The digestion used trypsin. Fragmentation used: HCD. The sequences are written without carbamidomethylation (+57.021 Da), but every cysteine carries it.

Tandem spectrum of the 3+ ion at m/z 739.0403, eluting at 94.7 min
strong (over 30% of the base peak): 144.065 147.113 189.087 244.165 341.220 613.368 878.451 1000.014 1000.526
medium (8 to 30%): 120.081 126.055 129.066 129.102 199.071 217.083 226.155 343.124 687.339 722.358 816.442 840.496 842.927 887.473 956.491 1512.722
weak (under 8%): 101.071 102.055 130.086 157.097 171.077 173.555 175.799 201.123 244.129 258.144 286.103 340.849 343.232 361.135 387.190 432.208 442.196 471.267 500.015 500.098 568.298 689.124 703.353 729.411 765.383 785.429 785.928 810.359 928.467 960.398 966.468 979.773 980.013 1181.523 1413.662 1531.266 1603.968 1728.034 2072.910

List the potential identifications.
DTSGVARPPGQDFASGTLDVPK (99%)

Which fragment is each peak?
101.071 = immonium Q, 120.081 = immonium F, 129.102 = y1-H2O, 130.086 = y1-NH3, 147.113 = y1, 157.097 = int. GV, 189.087 = a2, 199.071 = b2-H2O, 217.083 = b2, 226.155 = y2-H2O, 244.129 = int. SGV, 244.165 = y2, 286.103 = b3-H2O, 343.124 = b4-H2O, 343.232 = y3, 361.135 = b4, 442.196 = b5-H2O, 687.339 = b7, 729.411 = y7, 816.442 = y8, 842.927 = y16^2, 878.451 = y17^2, 887.473 = y9, 956.491 = y19^2, 1000.014 = y20^2

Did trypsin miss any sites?
The peptide contains none.